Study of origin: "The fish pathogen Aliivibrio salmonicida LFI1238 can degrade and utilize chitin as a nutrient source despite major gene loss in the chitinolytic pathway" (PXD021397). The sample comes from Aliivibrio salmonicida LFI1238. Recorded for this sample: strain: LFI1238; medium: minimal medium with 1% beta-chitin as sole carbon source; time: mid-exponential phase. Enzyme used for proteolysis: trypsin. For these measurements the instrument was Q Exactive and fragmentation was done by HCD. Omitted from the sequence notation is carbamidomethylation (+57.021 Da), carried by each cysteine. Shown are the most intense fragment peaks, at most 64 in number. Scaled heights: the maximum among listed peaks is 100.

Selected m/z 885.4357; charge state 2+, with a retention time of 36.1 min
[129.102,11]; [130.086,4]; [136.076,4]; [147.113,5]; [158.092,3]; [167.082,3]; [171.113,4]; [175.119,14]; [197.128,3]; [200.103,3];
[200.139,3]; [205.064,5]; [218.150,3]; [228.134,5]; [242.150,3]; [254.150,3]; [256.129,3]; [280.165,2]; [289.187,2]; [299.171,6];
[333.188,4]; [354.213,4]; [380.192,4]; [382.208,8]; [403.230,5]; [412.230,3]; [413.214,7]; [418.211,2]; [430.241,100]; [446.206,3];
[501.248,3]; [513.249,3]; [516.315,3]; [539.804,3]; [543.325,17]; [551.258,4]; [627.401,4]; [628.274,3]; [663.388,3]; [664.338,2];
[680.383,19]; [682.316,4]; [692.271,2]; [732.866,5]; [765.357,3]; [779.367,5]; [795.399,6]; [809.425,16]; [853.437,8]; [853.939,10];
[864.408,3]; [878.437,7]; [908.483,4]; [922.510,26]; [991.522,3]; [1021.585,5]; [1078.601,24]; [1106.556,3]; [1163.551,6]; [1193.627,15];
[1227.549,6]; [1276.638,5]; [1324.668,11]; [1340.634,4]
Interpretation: AGLGM(ox)MDGVLEHIPSAR
Estimated confidence: 99%
Modified residues: oxidation on M5 | Monoisotopic mass: 1768.8600 Da | Error: -1.8 ppm | Explained intensity: 76% | Bonds covered: 13 of 16 | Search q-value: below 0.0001 | Organism: Aliivibrio salmonicida | Residues whose order the peaks leave open: A1-L3, S15-A16
Fragment annotation:
[129.102,11] [?]; [130.086,4] [?]; [136.076,4] [?]; [147.113,5] [?]; [158.092,3] [y1-NH3]; [167.082,3] [?]; [171.113,4] [int. GL]; [175.119,14] [y1]; [197.128,3] [?]; [200.103,3] [?];
[200.139,3] [?]; [205.064,5] [int. GM(ox)]; [218.150,3] [?]; [228.134,5] [int. GLG]; [242.150,3] [b3]; [254.150,3] [?]; [256.129,3] [int. PSA]; [280.165,2] [?]; [289.187,2] [?]; [299.171,6] [b4];
[333.188,4] [y3]; [354.213,4] [?]; [380.192,4] [int. LEH]; [382.208,8] [b5-CH4SO]; [403.230,5] [?]; [412.230,3] [y4-H2O]; [413.214,7] [y4-NH3]; [418.211,2] [a5]; [430.241,100] [y4]; [446.206,3] [b5];
[501.248,3] [?]; [513.249,3] [b6-CH4SO]; [516.315,3] [?]; [539.804,3] [y10²⁺]; [543.325,17] [y5]; [551.258,4] [?]; [627.401,4] [?]; [628.274,3] [b7-CH4SO]; [663.388,3] [?]; [664.338,2] [?];
[680.383,19] [y6]; [682.316,4] [?]; [692.271,2] [b7]; [732.866,5] [?]; [765.357,3] [?]; [779.367,5] [?]; [795.399,6] [?]; [809.425,16] [y7]; [853.437,8] [precursor-CH4SO²⁺]; [853.939,10] [precursor-CH4SO²⁺ isotope];
[864.408,3] [?]; [878.437,7] [?]; [908.483,4] [?]; [922.510,26] [y8]; [991.522,3] [?]; [1021.585,5] [y9]; [1078.601,24] [y10]; [1106.556,3] [?]; [1163.551,6] [b12-CH4SO]; [1193.627,15] [y11];
[1227.549,6] [b12]; [1276.638,5] [b13-CH4SO]; [1324.668,11] [y12]; [1340.634,4] [b13]